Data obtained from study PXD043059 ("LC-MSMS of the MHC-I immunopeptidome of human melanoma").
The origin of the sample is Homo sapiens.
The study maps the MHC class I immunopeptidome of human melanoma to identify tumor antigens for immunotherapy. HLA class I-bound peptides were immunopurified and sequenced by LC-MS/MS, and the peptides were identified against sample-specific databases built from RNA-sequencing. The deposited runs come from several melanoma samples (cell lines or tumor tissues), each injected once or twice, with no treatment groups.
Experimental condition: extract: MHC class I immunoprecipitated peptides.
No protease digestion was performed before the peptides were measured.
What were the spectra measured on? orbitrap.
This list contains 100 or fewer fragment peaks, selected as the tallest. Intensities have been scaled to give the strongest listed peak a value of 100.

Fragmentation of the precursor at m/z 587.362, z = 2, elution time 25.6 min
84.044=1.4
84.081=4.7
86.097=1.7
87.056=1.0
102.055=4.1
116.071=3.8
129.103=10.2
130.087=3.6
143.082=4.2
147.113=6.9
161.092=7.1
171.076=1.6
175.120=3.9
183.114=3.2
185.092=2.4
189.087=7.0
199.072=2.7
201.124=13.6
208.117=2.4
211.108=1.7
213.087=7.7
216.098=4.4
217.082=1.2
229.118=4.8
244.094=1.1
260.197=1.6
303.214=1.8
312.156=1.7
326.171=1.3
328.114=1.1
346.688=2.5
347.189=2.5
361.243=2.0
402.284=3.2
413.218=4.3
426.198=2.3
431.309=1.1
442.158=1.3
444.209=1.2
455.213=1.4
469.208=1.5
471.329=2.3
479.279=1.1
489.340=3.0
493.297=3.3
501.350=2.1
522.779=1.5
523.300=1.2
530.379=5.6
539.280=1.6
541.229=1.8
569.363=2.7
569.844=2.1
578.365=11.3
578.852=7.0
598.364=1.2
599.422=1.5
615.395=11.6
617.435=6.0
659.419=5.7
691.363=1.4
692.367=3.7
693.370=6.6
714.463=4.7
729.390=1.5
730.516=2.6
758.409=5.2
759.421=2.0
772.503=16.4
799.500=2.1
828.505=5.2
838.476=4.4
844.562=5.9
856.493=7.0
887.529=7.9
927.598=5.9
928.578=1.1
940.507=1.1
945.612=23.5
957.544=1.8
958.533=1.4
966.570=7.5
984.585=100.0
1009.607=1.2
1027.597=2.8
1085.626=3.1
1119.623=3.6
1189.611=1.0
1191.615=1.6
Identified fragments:
imm(E-H2O): 84.04
imm(K-NH3): 84.08
imm(L/I): 86.10
imm(N): 87.06
a1: 102.06
y1-H2O: 129.10
y1-NH3: 130.09
y1: 147.11
a2: 201.12
b2-H2O: 211.11
b2: 229.12
y2: 260.20
b3-H2O: 312.16
y3: 361.24
b4-H2O: 426.20
b4: 444.21
y4-H2O: 471.33
y4: 489.34
b5-H2O: 539.28
prec-NH3²⁺: 578.85
y5-H2O: 599.42
y5: 617.44
y6: 730.52
y7: 844.56
y8-H2O: 927.60
y8-NH3: 928.58
y8: 945.61
b9-H2O: 1009.61
Possible peptides:
- EVTNIKKTLK (99%)
Mods: none | Chemical formula: C52H96N14O16 | Protein: COP9 signalosome complex subunit 7b (COPS7B, Q9H9Q2) | Species: Homo sapiens | Order not fixed by the main ion series: E1-V2
Further peaks fit a co-eluting peptide: STPDLEVRKK, charge 2, m/z 586.84; its peaks: b2 189.09, y3 431.31, y4 530.38, y5 659.42, y6 772.50, y7 887.53, y8 984.59, y9 1085.63